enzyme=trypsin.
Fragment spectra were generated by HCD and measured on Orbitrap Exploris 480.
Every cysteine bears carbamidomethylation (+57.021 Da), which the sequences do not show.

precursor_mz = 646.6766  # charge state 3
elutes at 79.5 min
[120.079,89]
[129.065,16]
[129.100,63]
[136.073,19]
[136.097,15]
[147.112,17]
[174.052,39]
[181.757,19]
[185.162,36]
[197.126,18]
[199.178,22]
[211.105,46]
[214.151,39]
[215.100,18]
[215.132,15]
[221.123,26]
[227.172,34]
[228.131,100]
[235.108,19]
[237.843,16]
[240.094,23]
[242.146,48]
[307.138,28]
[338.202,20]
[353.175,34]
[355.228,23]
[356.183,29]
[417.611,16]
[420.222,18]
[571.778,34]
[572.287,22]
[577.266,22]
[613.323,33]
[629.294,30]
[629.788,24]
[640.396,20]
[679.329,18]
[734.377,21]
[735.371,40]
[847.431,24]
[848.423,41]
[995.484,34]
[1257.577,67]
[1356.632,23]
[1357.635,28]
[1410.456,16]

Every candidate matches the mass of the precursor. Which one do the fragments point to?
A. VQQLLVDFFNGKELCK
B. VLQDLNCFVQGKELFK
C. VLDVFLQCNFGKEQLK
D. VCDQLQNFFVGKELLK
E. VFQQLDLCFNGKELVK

Answer: A
Number of matched b and y ions: 11 for A, 1 for B, 1 for C, 1 for D and 1 for E.

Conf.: very high, 99%
Fragment assignments:
120.079 → immonium F
129.100 → y1-H2O
147.112 → y1
199.178 → internal LL-CO
211.105 → b2-NH3
214.151 → internal QL-CO
215.100 → internal VD
227.172 → internal LL
228.131 → b2
242.146 → internal QL
307.138 → y2
355.228 → internal QLL
356.183 → b3
420.222 → y3
571.778 → y9++
629.294 → y10++
734.377 → y6
735.371 → y12++
847.431 → y14-NH3++
848.423 → y7
995.484 → y8
1257.577 → y10
1356.632 → y11
1357.635 → y11 iso1